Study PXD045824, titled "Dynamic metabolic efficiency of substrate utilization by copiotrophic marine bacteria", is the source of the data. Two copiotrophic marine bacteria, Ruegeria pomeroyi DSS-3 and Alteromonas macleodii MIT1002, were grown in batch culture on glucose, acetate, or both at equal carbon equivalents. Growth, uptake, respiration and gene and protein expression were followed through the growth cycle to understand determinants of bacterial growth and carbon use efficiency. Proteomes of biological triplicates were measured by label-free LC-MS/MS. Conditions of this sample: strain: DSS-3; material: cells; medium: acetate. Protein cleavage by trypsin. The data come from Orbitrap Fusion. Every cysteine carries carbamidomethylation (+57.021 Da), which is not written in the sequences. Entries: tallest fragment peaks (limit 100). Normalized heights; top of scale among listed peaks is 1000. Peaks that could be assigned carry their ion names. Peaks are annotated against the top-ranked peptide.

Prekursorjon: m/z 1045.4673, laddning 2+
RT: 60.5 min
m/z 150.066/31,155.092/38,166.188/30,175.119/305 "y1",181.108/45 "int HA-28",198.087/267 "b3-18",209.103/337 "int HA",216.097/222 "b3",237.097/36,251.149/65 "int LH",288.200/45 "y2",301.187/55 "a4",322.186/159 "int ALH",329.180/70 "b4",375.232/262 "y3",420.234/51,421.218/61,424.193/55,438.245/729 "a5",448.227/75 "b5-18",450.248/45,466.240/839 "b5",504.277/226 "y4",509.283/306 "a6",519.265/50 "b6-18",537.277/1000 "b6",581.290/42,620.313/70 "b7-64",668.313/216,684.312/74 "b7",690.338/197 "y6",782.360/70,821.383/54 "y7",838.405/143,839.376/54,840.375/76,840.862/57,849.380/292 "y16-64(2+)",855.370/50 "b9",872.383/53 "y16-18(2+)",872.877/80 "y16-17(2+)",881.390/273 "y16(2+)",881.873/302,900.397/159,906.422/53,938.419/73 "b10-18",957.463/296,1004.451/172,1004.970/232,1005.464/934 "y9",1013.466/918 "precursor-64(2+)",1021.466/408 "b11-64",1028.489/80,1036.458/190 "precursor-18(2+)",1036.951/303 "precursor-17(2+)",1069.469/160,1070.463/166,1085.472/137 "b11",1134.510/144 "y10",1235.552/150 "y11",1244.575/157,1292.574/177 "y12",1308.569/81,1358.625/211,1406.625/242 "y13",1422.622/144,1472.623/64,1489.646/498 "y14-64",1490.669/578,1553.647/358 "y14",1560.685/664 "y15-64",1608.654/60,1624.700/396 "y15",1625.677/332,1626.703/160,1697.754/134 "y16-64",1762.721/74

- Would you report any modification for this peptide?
  Yes. Modification(s): oxidation on M7.

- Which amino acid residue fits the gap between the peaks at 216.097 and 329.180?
  The step is 113.083; leucine or isoleucine (L/I) has residue mass 113.084 and matches it.

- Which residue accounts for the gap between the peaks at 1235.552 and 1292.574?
  The gap amounts to 57.022; the matching residue is glycine (G) at residue mass 57.021.

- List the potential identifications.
  GSALHAM[Oxidation]NGTEPSMGEESIR
Match confidence: 99%

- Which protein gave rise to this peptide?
  Elongation factor Tu (tuf1, Q5LMR5, Ruegeria pomeroyi), residues 168 to 187.